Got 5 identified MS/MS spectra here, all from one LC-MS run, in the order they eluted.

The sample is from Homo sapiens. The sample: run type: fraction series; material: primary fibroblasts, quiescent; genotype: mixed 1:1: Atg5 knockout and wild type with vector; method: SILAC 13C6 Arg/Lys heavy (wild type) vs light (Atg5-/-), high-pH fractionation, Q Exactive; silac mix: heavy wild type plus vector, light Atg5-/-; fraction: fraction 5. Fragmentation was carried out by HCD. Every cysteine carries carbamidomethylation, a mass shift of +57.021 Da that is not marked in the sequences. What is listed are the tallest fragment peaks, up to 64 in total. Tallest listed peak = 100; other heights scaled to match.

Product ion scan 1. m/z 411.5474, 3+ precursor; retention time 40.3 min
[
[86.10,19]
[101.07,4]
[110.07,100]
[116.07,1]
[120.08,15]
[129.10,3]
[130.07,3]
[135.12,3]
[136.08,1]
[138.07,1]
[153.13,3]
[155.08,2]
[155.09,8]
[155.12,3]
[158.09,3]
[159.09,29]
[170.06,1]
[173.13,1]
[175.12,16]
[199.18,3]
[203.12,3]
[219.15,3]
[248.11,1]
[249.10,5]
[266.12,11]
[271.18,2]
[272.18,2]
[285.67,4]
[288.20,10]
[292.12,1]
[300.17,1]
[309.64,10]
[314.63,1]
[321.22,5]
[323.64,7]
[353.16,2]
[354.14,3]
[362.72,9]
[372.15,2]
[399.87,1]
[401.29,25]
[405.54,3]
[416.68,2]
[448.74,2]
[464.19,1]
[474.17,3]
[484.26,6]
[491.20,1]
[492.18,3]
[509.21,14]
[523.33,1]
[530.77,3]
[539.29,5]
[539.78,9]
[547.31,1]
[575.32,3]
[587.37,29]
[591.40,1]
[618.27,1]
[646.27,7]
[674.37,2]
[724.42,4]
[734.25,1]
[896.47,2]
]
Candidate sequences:
  HQAGDHWLIR (confidence 99%)
Taxon: Homo sapiens
Observed mass: 1231.620 Da
What each peak is:
  86.10 immonium L/I
  101.07 immonium Q
  110.07 immonium H
  158.09 y1-NH3
  159.09 immonium W
  175.12 y1
  248.11 b2-H2O
  249.10 b2-NH3
  266.12 b2
  271.18 y2-NH3
  272.18 internal WL-CO
  285.67 y4-NH3++
  288.20 y2
  300.17 internal WL
  314.63 b6-H2O++
  323.64 b6++
  362.72 y5++
  372.15 internal QAGD
  401.29 y3
  405.54 precursor-H2O+++
  416.68 b7++
  448.74 y7++
  484.26 y8++
  491.20 b5-H2O
  492.18 b5-NH3
  509.21 b5
  539.29 y9-H2O++
  539.78 y9-NH3++
  587.37 y4
  618.27 a6
  646.27 b6
  724.42 y5
  896.47 y7

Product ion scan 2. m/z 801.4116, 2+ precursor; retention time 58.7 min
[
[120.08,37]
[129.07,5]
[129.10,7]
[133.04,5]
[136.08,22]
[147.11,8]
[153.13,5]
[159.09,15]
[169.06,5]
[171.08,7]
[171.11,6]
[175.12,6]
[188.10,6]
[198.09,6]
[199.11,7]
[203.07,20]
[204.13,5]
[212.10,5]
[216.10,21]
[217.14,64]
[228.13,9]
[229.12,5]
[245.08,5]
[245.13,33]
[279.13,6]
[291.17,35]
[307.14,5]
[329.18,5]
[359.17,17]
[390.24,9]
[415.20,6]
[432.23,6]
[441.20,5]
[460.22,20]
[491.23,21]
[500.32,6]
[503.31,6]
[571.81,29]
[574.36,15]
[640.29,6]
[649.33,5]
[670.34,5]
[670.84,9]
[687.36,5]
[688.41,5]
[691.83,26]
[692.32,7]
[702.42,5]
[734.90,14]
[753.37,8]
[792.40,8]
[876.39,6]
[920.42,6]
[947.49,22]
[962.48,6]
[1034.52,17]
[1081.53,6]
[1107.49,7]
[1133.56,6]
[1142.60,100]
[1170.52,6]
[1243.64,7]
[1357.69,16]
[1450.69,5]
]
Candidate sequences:
  MLNTPEDVQALVSGK (confidence 99%)
Taxon: Homo sapiens
Observed mass: 1600.809 Da
What each peak is:
  129.10 y1-H2O
  147.11 y1
  171.11 internal TP-CO
  188.10 internal NT-CO
  198.09 internal NT-H2O
  199.11 internal TP
  204.13 y2
  216.10 internal NT
  217.14 a2
  228.13 internal LN
  245.08 internal ED
  245.13 b2
  291.17 y3
  329.18 internal LNT
  359.17 b3
  390.24 y4
  432.23 a4
  441.20 internal PEDV
  460.22 b4
  503.31 y5
  571.81 y11++
  574.36 y6
  640.29 internal PEDVQA
  670.34 y13-H2O++
  670.84 y13-NH3++
  702.42 y7
  792.40 precursor-H2O++
  1142.60 y11
  1243.64 y12
  1357.69 y13

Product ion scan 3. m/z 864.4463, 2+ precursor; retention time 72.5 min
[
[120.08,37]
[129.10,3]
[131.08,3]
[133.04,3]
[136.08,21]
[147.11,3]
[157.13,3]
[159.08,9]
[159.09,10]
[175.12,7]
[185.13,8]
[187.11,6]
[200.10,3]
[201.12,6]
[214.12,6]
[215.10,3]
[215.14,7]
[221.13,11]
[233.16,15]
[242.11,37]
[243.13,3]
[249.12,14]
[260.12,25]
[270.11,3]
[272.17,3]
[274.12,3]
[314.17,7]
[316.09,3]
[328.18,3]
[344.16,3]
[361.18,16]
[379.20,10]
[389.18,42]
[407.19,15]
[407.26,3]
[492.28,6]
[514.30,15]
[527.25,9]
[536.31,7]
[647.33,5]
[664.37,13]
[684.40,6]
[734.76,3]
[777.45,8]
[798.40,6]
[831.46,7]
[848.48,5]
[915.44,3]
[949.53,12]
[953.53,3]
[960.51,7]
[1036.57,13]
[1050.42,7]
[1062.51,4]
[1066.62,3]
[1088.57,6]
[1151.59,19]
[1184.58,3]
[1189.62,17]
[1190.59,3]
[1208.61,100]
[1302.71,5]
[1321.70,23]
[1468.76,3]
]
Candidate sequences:
  ASTFIGN[Deamidated]STAIQELFK (confidence 99%)
Taxon: Homo sapiens
Observed mass: 1726.878 Da
What each peak is:
  120.08 immonium F
  129.10 y1-H2O
  131.08 a2
  147.11 y1
  159.08 b2
  215.14 internal EL-CO
  221.13 internal TF-CO
  242.11 b3-H2O
  243.13 internal EL
  249.12 internal TF
  260.12 b3
  379.20 a4
  389.18 b4-H2O
  407.19 b4
  407.26 y3
  536.31 y4
  664.37 y5
  777.45 y6
  831.46 y7-NH3
  848.48 y7
  949.53 y8
  1036.57 y9
  1151.59 y10
  1190.59 y11-H2O
  1208.61 y11
  1321.70 y12
  1468.76 y13
Probable second peptide in the scan: ALELLTQEFGIPIER [z=2] - y1 175.12, b2 185.13, b3 314.17, y4 514.30, y6 684.40, y8 960.51, y9 1088.57, y10 1189.62

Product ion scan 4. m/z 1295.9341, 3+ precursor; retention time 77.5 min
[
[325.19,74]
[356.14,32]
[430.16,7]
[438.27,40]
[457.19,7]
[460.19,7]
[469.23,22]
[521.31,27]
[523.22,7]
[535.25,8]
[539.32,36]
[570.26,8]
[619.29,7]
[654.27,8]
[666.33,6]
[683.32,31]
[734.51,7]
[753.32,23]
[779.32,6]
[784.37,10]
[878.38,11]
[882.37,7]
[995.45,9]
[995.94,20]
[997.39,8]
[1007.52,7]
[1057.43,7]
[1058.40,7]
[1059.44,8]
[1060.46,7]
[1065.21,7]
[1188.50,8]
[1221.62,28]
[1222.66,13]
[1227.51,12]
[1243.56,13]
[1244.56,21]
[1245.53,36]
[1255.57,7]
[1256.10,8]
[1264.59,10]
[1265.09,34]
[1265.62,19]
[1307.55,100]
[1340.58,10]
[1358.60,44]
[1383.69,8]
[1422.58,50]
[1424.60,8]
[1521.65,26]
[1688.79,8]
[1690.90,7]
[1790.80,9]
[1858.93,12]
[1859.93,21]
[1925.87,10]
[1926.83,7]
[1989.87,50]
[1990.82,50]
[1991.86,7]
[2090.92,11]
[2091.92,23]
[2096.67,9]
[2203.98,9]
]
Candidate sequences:
  EAMQQADDWLGIPQVITPEEIVDPNVDEHSVM[Oxidation]TY (confidence 90%)
Taxon: Homo sapiens
Observed mass: 3884.780 Da
What each peak is:
  325.19 internal PQV
  356.14 internal PEE
  430.16 y3
  438.27 internal IPQV
  457.19 internal TPEE
  460.19 b4
  469.23 internal PEEI
  539.32 internal PQVIT
  654.27 y11++
  683.32 internal PEEIVD
  753.32 y6
  882.37 y7
  995.45 y17++
  997.39 y8
  1058.40 b9-NH3
  1188.50 b10
  1227.51 b11-H2O
  1243.56 y11-CH4SO
  1245.53 b11
  1255.57 y22-H2O++
  1256.10 y22-NH3++
  1264.59 y22++
  1307.55 y11
  1340.58 b12-H2O
  1358.60 b12
  1422.58 y12
  1521.65 y13
  1925.87 y17-CH4SO
  1989.87 y17
  2090.92 y18
  2091.92 y18 M+1
  2203.98 y19

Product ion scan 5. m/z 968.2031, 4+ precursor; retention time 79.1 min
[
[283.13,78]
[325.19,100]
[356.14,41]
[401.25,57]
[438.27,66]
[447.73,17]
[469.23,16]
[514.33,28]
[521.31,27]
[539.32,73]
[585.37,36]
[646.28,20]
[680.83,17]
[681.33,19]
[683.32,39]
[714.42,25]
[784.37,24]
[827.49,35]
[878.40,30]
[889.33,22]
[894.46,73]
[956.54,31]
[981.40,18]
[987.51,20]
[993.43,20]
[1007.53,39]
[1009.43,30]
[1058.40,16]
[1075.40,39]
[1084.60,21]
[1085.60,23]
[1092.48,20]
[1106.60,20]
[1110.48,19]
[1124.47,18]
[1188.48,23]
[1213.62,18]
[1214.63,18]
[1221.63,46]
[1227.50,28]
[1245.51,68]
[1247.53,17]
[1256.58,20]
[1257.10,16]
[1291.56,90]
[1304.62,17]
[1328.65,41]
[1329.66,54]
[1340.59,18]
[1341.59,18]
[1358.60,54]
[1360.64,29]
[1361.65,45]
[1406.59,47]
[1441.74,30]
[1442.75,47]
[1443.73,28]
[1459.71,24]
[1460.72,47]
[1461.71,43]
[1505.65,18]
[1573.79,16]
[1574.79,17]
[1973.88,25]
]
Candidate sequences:
  EAMQQADDWLGIPQVITPEEIVDPNVDEHSVMTY (confidence 90%)
Taxon: Homo sapiens
Observed mass: 3868.783 Da
What each peak is:
  283.13 y2
  325.19 internal PQV
  356.14 internal PEE
  438.27 internal IPQV
  469.23 internal PEEI
  539.32 internal PQVIT
  646.28 y11++
  683.32 internal PEEIVD
  889.33 b8
  981.40 y8
  1075.40 b9
  1188.48 b10
  1227.50 b11-H2O
  1245.51 b11
  1256.58 y22++
  1291.56 y11
  1304.62 y23-NH3++
  1340.59 b12-H2O
  1341.59 b12-NH3
  1358.60 b12
  1406.59 y12
  1505.65 y13
  1973.88 y17